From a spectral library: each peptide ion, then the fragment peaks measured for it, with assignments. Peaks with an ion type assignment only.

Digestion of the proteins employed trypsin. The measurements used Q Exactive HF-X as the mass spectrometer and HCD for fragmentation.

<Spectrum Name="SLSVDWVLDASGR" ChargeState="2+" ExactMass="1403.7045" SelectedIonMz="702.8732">
<MZ>159.093 159.115 173.131 187.110 201.126 232.143 270.148 288.159 319.176 369.217 390.214 401.187 484.246 488.220 502.255 505.243 618.329 670.326 717.398 903.480 1018.507 1117.577</MZ>
<RelativeIntensity>10 14 100 11 72 6 42 26 7 13 30 7 7 6 7 28 63 4 52 46 72 18</RelativeIntensity>
<assignment>"imm. W" "int. SV-CO" "a2" "int. SV" "b2" "y2" "b3-H2O" "b3" "y3" "b4-H2O" "y4" "int. VDW" "b5-H2O" "y5-NH3" "b5" "y5" "y6" "b6-H2O" "y7" "y8" "y9" "y10"</assignment>
</Spectrum>
Match probability: 90%